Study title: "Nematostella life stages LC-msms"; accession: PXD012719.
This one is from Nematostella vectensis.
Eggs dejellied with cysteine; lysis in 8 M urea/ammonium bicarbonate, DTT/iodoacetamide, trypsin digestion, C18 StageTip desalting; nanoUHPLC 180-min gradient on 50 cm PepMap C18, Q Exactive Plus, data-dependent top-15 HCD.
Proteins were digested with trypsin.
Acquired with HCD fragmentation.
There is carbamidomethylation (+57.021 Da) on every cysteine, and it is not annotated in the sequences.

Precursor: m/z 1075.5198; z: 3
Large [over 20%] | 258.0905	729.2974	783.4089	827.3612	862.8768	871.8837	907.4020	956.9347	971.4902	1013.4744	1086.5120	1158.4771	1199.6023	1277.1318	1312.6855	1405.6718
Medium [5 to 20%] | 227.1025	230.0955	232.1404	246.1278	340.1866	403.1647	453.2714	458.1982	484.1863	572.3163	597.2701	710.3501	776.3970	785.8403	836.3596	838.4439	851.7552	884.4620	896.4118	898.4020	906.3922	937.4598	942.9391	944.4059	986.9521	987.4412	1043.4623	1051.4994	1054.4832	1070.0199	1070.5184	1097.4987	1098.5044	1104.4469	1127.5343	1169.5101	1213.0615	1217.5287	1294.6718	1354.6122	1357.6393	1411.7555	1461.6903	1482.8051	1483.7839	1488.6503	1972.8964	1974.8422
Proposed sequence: YDDGDRIAHDPSDITAAVILDSTPNPGSVGR
Confidence in the match: 99%
Elemental formula: C136H214N40O51; Calculated monoisotopic mass: 3223.5382 Da; Error: -0.2 ppm; Explained intensity: 67%; Backbone bonds with an ion: 16 of 30; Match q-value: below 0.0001; Neutral mass: 3223.538 Da
Ions assigned: y2 (232.1404), y6 (572.3163), y8 (783.4089), y9 (884.4620), y10 (971.4902), y11 (1086.5120), y12 (1199.6023), y13 (1312.6855), y14 (1411.7555), y15 (1482.8051), b8 (906.3922), b9 (1043.4623), b10 (1158.4771), b13^2+ (729.2974), b14^2+ (785.8403), b15^2+ (836.3596), b16^2+ (871.8837), b17^2+ (907.4020), b18^2+ (956.9347), b19^2+ (1013.4744), b20^2+ (1070.0199), b21^2+ (1127.5343), y13-H2O (1294.6718), b15-H2O^2+ (827.3612), b16-H2O^2+ (862.8768), b17-H2O^2+ (898.4020), b23-NH3^2+ (1213.0615), b20^2+ isotope (1070.5184)